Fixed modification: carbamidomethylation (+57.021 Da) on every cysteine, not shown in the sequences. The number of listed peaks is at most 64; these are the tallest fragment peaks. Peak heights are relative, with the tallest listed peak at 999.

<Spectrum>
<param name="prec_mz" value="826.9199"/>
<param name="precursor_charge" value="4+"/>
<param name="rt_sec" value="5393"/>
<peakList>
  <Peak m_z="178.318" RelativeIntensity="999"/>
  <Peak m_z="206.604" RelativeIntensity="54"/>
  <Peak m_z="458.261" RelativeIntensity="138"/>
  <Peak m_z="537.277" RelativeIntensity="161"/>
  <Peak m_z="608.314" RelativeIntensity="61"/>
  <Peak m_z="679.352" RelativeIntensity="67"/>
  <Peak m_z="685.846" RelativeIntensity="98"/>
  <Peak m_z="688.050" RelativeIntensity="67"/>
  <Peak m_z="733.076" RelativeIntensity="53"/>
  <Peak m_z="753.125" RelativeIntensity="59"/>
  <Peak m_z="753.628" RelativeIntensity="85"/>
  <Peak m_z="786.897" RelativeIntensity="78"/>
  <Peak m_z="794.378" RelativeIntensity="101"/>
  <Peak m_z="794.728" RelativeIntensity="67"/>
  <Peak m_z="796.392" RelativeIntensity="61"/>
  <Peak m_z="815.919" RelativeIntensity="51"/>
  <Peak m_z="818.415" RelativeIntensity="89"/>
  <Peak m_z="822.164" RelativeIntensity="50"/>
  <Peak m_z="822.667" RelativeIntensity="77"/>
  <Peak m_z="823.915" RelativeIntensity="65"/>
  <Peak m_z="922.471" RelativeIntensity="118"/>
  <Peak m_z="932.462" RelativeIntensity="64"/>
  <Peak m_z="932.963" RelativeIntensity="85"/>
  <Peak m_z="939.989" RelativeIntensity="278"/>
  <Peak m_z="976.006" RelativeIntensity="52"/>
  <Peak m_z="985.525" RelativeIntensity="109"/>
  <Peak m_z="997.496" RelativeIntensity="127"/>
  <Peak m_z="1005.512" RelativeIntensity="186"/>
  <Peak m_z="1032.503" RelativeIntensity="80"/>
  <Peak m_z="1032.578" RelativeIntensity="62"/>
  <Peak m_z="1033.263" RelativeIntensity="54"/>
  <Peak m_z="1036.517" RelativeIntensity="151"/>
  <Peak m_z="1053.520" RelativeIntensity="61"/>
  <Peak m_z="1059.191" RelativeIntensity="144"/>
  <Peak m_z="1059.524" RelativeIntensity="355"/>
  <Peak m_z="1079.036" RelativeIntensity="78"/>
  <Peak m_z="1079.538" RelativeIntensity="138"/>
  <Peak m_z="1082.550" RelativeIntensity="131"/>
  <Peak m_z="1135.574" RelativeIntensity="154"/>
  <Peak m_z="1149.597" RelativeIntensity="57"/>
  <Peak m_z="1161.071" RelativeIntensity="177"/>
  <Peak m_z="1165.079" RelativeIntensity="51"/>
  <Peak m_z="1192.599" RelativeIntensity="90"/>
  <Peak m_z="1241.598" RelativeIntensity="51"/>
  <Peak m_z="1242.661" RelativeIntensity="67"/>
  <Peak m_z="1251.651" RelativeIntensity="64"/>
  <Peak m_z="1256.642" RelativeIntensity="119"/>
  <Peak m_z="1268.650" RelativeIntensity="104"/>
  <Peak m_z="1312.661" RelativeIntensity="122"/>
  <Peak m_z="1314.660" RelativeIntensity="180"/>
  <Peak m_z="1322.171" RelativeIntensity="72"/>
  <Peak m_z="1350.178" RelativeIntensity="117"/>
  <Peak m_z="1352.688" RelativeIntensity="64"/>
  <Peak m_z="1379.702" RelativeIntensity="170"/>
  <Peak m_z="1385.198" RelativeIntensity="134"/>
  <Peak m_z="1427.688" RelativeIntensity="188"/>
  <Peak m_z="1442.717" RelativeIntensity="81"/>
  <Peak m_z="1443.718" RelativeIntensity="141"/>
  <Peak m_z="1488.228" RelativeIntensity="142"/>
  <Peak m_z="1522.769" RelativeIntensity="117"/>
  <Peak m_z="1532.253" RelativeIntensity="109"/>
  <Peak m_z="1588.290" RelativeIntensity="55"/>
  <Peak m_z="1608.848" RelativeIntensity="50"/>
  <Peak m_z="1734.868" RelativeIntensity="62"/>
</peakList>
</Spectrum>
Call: IHPGDAADKNLYDLPPEEAKEIPQVCGSLK, probability 0.99
Chemical formula: C145H230N38O48S
Mass error: +1.8 ppm
Backbone bonds with an ion: 16 of 29
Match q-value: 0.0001
Order taken from the database: I1-D5, L14-P16, E18-A19, K20-E21, I22-V25, C26-G27, S28-L29
Ions assigned:
537.277	c5
608.314	c6
679.352	c7
794.378	c8
822.667	p-NH3^4+
922.471	c9
932.462	c17^2+
932.963	c17^2+ M+1
939.989	z17^2+
985.525	z9
997.496	z18^2+
1005.512	y18^2+
1032.503	c19^2+
1036.517	c10
1053.520	b29^3+
1059.191	c29^3+
1059.524	c29^3+ M+1
1079.036	z19^2+
1079.538	z19^2+ M+1
1135.574	z20^2+
1149.597	c11
1161.071	c21^2+
1192.599	z21^2+
1242.661	z11
1256.642	z22^2+
1312.661	c12
1322.171	y23^2+
1379.702	c25^2+
1385.198	z25^2+
1427.688	c13
1488.228	c27^2+
1588.290	c29^2+
1734.868	c16

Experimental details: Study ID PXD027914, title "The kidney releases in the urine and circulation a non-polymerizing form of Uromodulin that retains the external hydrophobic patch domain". The sample: organism: Homo sapiens; method: Orbitrap Fusion Lumos, trypsin digest, EThcD. The enzyme used for digestion was trypsin. The data were collected using EThcD fragmentation.